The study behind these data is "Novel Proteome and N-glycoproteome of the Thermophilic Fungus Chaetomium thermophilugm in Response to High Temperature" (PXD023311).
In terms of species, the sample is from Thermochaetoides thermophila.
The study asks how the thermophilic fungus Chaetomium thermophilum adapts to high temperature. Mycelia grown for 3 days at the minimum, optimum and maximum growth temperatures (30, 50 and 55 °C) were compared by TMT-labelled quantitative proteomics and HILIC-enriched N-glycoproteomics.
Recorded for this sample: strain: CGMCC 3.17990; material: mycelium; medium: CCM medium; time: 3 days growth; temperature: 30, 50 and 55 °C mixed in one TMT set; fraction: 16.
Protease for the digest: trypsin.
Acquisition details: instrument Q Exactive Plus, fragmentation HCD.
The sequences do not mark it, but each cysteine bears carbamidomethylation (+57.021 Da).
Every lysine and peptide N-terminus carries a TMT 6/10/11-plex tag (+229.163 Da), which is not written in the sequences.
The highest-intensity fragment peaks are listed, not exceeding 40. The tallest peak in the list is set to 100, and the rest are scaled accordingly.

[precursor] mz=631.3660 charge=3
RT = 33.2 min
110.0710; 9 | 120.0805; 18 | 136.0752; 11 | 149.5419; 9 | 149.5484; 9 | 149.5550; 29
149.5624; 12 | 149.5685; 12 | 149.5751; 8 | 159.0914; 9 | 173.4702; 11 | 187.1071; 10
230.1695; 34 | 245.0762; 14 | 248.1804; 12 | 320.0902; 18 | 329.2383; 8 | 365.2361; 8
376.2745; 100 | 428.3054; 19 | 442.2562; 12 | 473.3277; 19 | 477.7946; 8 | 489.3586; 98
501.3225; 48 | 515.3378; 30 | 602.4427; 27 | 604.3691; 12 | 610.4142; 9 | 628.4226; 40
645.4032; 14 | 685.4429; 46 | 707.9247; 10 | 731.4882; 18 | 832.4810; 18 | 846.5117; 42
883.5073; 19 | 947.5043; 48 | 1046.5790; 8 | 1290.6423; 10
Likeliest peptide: VVSIGM[+15.9949]DVDELLK 99%
Theoretical neutral mass: 1891.0742 Da
Matched intensity: 69%
Cleavages seen: 12 of 12
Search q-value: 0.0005
Protein: Alanine--tRNA ligase (ALA1, G0SF58)
Organism: Chaetomium thermophilum
Order not fixed by the main ion series: none
Peak annotations: 376.2745 = y1, 489.3586 = y2, 602.4427 = y3, 731.4882 = y4, 846.5117 = y5, 329.2383 = b1, 428.3054 = b2, 515.3378 = b3, 628.4226 = b4, 685.4429 = b5, 832.4810 = b6, 947.5043 = b7, 1046.5790 = b8, 1290.6423 = b10, 610.4142 = b4-H2O, 883.5073 = b7-CH4SO, 187.1071 = int VS, 245.0762 = int DE, 320.0902 = int GM[+15.9949]D, 230.1695 = intact tag